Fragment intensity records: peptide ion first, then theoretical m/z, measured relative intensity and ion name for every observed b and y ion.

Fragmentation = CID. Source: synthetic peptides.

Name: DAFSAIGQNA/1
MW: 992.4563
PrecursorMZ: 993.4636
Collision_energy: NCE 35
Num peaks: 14
332.156 2 y(3)
334.140 2 b(3)
389.178 3 y(4)
421.172 1 b(4)
492.209 24 b(5)
502.262 23 y(5)
573.299 16 y(6)
605.293 73 b(6)
660.331 20 y(7)
662.314 15 b(7)
790.373 65 b(8)
807.400 29 y(8)
878.437 8 y(9)
904.416 100 b(9)

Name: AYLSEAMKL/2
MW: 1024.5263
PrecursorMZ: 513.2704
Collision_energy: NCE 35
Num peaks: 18
235.108 54 b(2)
260.197 29 y(2)
296.162 1 y(5) 2+
348.192 28 b(3)
391.237 11 y(3)
396.220 11 y(7) 2+
435.224 8 b(4)
447.723 45 b(8) 2+
462.274 14 y(4)
477.752 5 y(8) 2+
564.266 10 b(5)
591.317 12 y(5)
635.304 12 b(6)
678.349 78 y(6)
766.344 52 b(7)
791.433 100 y(7)
894.439 51 b(8)
954.496 1 y(8)

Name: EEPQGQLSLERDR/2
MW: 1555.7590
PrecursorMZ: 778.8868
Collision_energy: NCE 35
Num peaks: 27
259.092 1 b(2)
290.146 1 y(2)
356.145 1 b(3)
388.206 1 y(6) 2+
446.247 1 y(3)
484.204 1 b(4)
508.778 1 y(8) 2+
537.289 2 y(9) 2+
541.225 1 b(5)
575.290 1 y(4)
601.318 1 y(10) 2+
649.844 100 y(11) 2+
669.284 1 b(6)
688.374 1 y(5)
714.365 38 y(12) 2+
775.406 1 y(6)
782.368 1 b(7)
869.400 1 b(8)
888.490 1 y(7)
982.484 1 b(9)
1016.548 1 y(8)
1073.570 1 y(9)
1111.527 2 b(10)
1201.628 1 y(10)
1267.628 1 b(11)
1298.681 1 y(11)
1382.655 16 b(12)

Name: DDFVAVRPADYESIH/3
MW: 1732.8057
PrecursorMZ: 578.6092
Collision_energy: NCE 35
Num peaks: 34
231.061 2 b(2)
243.121 1 y(4) 2+
269.161 1 y(2)
324.653 1 y(5) 2+
356.193 1 y(3)
378.130 15 b(3)
382.167 1 y(6) 2+
402.206 5 b(7) 2+
450.732 1 b(8) 2+
466.211 3 y(8) 2+
477.198 17 b(4)
485.235 1 y(4)
486.251 2 b(9) 2+
544.262 19 y(9) 2+
548.235 8 b(5)
593.796 16 y(10) 2+
625.296 1 b(11) 2+
629.315 100 y(11) 2+
647.304 5 b(6)
648.299 3 y(5)
678.849 41 y(12) 2+
689.817 1 b(12) 2+
733.333 1 b(13) 2+
752.383 20 y(13) 2+
763.326 1 y(6)
789.875 1 b(14) 2+
803.405 2 b(7)
809.897 1 y(14) 2+
834.363 1 y(7)
900.457 1 b(8)
931.416 4 y(8)
971.495 1 b(9)
1086.521 1 b(10)
1087.517 1 y(9)

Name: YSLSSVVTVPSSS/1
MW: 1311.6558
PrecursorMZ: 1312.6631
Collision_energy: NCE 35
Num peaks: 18
364.187 1 b(3)
377.167 2 y(4)
451.219 3 b(4)
476.235 1 y(5)
538.251 5 b(5)
577.283 1 y(6)
637.319 7 b(6)
676.351 7 y(7)
736.388 21 b(7)
775.420 2 y(8)
837.435 8 b(8)
862.452 1 y(9)
936.504 100 b(9)
949.484 3 y(10)
1033.556 2 b(10)
1062.568 5 y(11)
1120.589 4 b(11)
1207.620 22 b(12)

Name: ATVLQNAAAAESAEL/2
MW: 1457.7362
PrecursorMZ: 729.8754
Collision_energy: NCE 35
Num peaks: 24
261.145 10 y(2)
272.160 3 b(3)
332.182 3 y(3)
385.245 12 b(4)
419.214 41 y(4)
513.303 20 b(5)
548.256 81 y(5)
619.293 78 y(6)
627.346 12 b(6)
690.330 70 y(7)
698.383 47 b(7)
761.368 40 y(8)
769.420 52 b(8)
832.405 11 y(9)
840.457 75 b(9)
911.495 100 b(10)
946.448 25 y(10)
1040.537 97 b(11)
1074.506 17 y(11)
1127.569 10 b(12)
1187.590 11 y(12)
1198.606 24 b(13)
1286.659 1 y(13)
1327.649 6 b(14)

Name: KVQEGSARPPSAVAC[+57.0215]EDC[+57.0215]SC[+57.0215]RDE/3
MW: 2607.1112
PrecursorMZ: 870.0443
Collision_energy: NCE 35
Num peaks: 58
263.087 1 y(2)
290.113 1 y(4) 2+
315.166 1 b(6) 2+
356.229 2 b(3)
419.188 3 y(3)
428.735 2 b(8) 2+
471.158 1 y(7) 2+
477.262 1 b(9) 2+
485.272 3 b(4)
525.788 1 b(10) 2+
542.293 2 b(5)
569.304 2 b(11) 2+
579.219 3 y(4)
604.823 6 b(12) 2+
615.695 3 y(9) 2+
629.325 3 b(6)
651.213 2 y(10) 2+
654.357 12 b(13) 2+
666.251 9 y(5)
689.875 11 b(14) 2+
700.362 3 b(7)
700.747 3 y(11) 2+
736.266 1 y(12) 2+
769.891 6 b(15) 2+
779.782 1 y(13) 2+
826.282 48 y(6)
828.308 5 y(14) 2+
834.412 13 b(16) 2+
856.464 11 b(8)
876.835 4 y(15) 2+
891.926 31 b(17) 2+
941.309 16 y(7)
953.516 2 b(9)
954.885 8 y(16) 2+
971.941 3 b(18) 2+
990.404 16 y(17) 2+
1015.457 3 b(19) 2+
1033.920 17 y(18) 2+
1050.569 2 b(10)
1062.431 100 y(19) 2+
1070.351 8 y(8)
1095.472 2 b(20) 2+
1126.952 64 y(20) 2+
1137.601 2 b(11)
1173.523 8 b(21) 2+
1190.981 85 y(21) 2+
1208.638 2 b(12)
1230.382 14 y(9)
1240.515 92 y(22) 2+
1301.419 13 y(10)
1307.707 3 b(13)
1378.744 1 b(14)
1400.488 3 y(11)
1471.525 1 y(12)
1538.774 2 b(15)
1558.557 1 y(13)
1655.609 1 y(14)
1752.662 3 y(15)

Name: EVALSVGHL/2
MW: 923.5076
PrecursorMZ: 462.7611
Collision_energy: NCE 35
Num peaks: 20
132.102 1 y(1)
213.129 1 y(4) 2+
229.118 5 b(2)
269.161 2 y(2)
300.155 3 b(3)
313.187 1 y(6) 2+
326.182 29 y(3)
348.706 9 y(7) 2+
397.214 16 b(8) 2+
398.240 1 y(8) 2+
413.239 5 b(4)
425.251 25 y(4)
500.271 2 b(5)
512.283 100 y(5)
599.340 1 b(6)
625.367 9 y(6)
656.361 1 b(7)
696.404 16 y(7)
793.420 3 b(8)
795.472 1 y(8)

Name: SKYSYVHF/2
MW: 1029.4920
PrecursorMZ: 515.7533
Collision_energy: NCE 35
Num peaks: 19
166.086 2 y(1)
216.134 26 b(2)
283.142 1 y(4) 2+
303.145 16 y(2)
315.150 1 b(5) 2+
364.684 1 b(6) 2+
379.198 12 b(3)
402.214 5 y(3)
408.190 1 y(6) 2+
433.214 50 b(7) 2+
466.230 3 b(4)
472.237 5 y(7) 2+
565.277 7 y(4)
629.293 3 b(5)
652.309 30 y(5)
728.361 13 b(6)
815.372 100 y(6)
865.420 4 b(7)
943.467 1 y(7)

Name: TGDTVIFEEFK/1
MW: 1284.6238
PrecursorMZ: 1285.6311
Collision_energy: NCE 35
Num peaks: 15
375.151 1 b(4)
423.224 6 y(3)
474.219 8 b(5)
552.266 22 y(4)
587.304 11 b(6)
699.335 84 y(5)
734.372 8 b(7)
812.419 60 y(6)
863.415 17 b(8)
911.487 14 y(7)
992.457 40 b(9)
1012.535 100 y(8)
1127.562 22 y(9)
1139.526 18 b(10)
1184.583 3 y(10)

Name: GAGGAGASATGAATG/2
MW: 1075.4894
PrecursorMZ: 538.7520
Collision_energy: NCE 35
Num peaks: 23
177.087 26 y(2)
186.087 4 b(3)
243.109 5 b(4)
248.124 15 y(3)
314.146 21 b(5)
319.161 9 y(4)
371.167 8 b(6)
376.183 27 y(5)
442.204 57 b(7)
477.230 44 y(6)
548.267 18 y(7)
600.274 25 b(9)
635.299 63 y(8)
701.321 79 b(10)
706.337 11 y(9)
758.343 11 b(11)
763.358 26 y(10)
829.380 58 b(12)
834.395 8 y(11)
891.417 10 y(12)
900.417 100 b(13)
948.438 4 y(13)
1001.465 1 b(14)

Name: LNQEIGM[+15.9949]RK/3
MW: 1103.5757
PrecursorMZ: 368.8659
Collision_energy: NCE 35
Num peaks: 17
147.113 4 y(1)
152.111 1 y(2) 2+
228.134 11 b(2)
254.139 4 y(4) 2+
303.214 1 y(2)
310.681 20 y(5) 2+
356.193 6 b(3)
375.202 4 y(6) 2+
439.232 64 y(7) 2+
450.249 1 y(3)
479.742 8 b(8) 2+
485.235 3 b(4)
496.253 100 y(8) 2+
507.271 2 y(4)
598.320 1 b(5)
620.355 1 y(5)
749.397 1 y(6)

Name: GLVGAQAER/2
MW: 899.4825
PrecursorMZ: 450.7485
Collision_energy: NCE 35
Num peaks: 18
171.113 11 b(2)
175.119 4 y(1)
252.132 1 y(4) 2+
270.181 26 b(3)
287.651 1 y(5) 2+
304.162 7 y(2)
316.162 1 y(6) 2+
327.203 9 b(4)
365.696 100 y(7) 2+
375.199 12 y(3)
398.240 17 b(5)
503.257 19 y(4)
526.298 8 b(6)
574.294 16 y(5)
597.336 5 b(7)
631.316 85 y(6)
726.378 6 b(8)
730.384 20 y(7)

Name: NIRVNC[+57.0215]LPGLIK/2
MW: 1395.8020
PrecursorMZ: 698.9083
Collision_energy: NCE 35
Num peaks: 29
228.134 1 b(2)
260.197 12 y(2)
373.281 6 y(3)
379.192 4 b(6) 2+
384.235 6 b(3)
430.302 5 y(4)
435.734 3 b(7) 2+
483.304 4 b(4)
484.261 3 b(8) 2+
507.294 1 y(9) 2+
512.771 17 b(9) 2+
527.355 61 y(5)
569.313 22 b(10) 2+
585.345 6 y(10) 2+
597.347 7 b(5)
625.856 5 b(11) 2+
640.439 7 y(6)
641.887 8 y(11) 2+
757.377 12 b(6)
800.470 4 y(7)
870.461 100 b(7)
914.513 8 y(8)
967.514 3 b(8)
1013.581 11 y(9)
1024.536 29 b(9)
1137.620 60 b(10)
1169.682 2 y(10)
1250.704 47 b(11)
1282.766 1 y(11)